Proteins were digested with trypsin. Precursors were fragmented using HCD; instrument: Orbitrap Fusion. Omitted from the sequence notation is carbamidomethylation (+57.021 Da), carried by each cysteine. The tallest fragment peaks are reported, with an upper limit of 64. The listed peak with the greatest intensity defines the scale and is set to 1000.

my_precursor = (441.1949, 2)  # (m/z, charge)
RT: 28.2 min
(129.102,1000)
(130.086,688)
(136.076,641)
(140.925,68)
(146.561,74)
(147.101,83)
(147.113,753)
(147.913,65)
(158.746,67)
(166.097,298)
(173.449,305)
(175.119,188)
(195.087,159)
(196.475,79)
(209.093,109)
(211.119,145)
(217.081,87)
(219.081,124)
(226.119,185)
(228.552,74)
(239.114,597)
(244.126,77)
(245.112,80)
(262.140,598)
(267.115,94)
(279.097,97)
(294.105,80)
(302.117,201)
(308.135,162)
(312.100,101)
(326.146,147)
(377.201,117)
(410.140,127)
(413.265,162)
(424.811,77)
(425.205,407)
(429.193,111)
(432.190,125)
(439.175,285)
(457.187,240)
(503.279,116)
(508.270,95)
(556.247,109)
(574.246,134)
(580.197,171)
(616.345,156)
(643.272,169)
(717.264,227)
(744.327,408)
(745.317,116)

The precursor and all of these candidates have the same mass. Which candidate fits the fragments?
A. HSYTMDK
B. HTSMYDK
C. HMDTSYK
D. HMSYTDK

B
For the b and y ions, the match counts are 4 for A, 9 for B, 2 for C and 3 for D.

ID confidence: 99%
Fragment matches: 129.102 [y1-H2O+], 130.086 [y1-NH3+], 136.076 [immonium Y], 147.113 [y1+], 211.119 [a2+], 219.081 [int SM], 239.114 [b2+], 244.126 [y2-H2O+], 245.112 [y2-NH3+], 262.140 [y2+], 279.097 [int YD], 308.135 [b3-H2O+], 326.146 [b3+], 410.140 [int MYD], 425.205 [y3+], 429.193 [a4+], 432.190 [parent-H2O++], 439.175 [b4-H2O+], 457.187 [b4+], 556.247 [y4+], 643.272 [y5+], 717.264 [b6-H2O+], 744.327 [y6+]